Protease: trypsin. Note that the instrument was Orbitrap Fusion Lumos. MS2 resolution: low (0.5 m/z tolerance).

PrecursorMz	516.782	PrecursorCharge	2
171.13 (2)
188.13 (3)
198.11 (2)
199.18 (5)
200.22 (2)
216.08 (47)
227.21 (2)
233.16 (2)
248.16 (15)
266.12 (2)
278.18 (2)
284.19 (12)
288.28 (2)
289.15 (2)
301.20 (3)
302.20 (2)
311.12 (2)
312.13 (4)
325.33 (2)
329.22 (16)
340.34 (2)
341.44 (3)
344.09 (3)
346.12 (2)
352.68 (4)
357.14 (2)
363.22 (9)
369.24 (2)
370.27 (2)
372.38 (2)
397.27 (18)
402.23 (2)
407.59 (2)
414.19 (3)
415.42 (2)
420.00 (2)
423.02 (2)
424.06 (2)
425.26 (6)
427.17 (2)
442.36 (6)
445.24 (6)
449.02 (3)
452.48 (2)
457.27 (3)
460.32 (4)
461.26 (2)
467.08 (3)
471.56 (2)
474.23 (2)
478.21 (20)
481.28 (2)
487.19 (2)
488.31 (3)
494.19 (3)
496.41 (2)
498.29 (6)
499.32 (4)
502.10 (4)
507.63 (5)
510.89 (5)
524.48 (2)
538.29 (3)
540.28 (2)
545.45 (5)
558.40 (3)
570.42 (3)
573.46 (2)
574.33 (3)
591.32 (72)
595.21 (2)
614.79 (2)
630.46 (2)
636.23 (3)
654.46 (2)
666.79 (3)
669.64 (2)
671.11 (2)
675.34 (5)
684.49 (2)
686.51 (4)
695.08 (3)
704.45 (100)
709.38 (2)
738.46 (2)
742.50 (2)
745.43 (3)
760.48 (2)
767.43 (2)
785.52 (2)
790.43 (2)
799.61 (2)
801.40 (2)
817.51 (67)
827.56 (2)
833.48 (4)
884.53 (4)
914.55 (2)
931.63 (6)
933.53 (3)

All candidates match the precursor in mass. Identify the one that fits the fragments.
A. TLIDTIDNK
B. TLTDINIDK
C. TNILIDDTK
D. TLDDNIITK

TNILIDDTK, listed as C.

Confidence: 99%
Peak identities: 188.13 a2 | 199.18 b2-NH3 | 216.08 b2 | 248.16 y2 | 301.20 a3 | 311.12 b3-H2O | 312.13 b3-NH3 | 329.22 b3 | 363.22 y3 | 425.26 b4-NH3 | 442.36 b4 | 460.32 y4-H2O | 478.21 y4 | 574.33 y5-NH3 | 591.32 y5 | 704.45 y6 | 785.52 b7 | 817.51 y7 | 914.55 y8-NH3 | 931.63 y8